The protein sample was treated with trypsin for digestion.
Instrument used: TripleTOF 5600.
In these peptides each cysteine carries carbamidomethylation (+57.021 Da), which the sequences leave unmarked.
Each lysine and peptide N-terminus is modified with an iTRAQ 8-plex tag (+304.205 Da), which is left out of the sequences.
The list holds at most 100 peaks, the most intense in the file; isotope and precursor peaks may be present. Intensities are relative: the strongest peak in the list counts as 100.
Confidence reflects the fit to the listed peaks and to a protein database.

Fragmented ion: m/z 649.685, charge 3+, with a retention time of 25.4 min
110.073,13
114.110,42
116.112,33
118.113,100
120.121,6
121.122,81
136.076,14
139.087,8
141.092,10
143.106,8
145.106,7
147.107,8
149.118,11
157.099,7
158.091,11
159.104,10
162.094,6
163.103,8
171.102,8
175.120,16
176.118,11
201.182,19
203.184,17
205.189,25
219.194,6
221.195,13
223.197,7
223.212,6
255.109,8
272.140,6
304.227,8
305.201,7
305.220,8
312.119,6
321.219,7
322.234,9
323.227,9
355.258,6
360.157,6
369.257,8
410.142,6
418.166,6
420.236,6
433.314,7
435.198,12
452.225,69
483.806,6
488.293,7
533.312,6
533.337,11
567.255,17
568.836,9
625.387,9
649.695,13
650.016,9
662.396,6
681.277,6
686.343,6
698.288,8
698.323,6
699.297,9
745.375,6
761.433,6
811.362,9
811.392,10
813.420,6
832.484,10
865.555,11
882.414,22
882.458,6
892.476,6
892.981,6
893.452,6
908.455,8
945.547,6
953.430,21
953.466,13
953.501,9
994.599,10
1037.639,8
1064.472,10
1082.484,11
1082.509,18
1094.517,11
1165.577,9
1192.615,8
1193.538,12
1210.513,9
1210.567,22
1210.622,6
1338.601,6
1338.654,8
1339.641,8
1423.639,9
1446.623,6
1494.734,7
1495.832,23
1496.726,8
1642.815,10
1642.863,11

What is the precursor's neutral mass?
1946.033 Da, calculated as (m/z − 1.00728) × 3.

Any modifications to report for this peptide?
No, none to report.

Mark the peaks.
y1	175.120
y3	452.225
y4	567.255
y5	698.288
y6	811.362
y7	882.414
y8	953.466
y9	1082.484
y10	1210.567
b1²⁺	369.257
b2	865.555
b3	994.599
b4²⁺	533.337
b5²⁺	568.836
b6²⁺	625.387
b8	1495.832
y1-NH3	158.091
y2-NH3	272.140
y3-NH3	435.198
y5-NH3	681.277
y9-H2O	1064.472
y10-NH3	1193.538
internal IMD	360.157
imm. Y	136.076
reporter ion	114.110
reporter ion	116.112
reporter ion	118.113
reporter ion	120.121
reporter ion	121.122

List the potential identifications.
KQEAAIMDYNR, near certain, 99%

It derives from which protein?
Laminin subunit gamma 1 (LAMC1, A0ABI7WDT1), residues 1533 to 1543.

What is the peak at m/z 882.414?
It is y7 at m/z 882.414: the last 7 residues (AIMDYNR), charge 1+.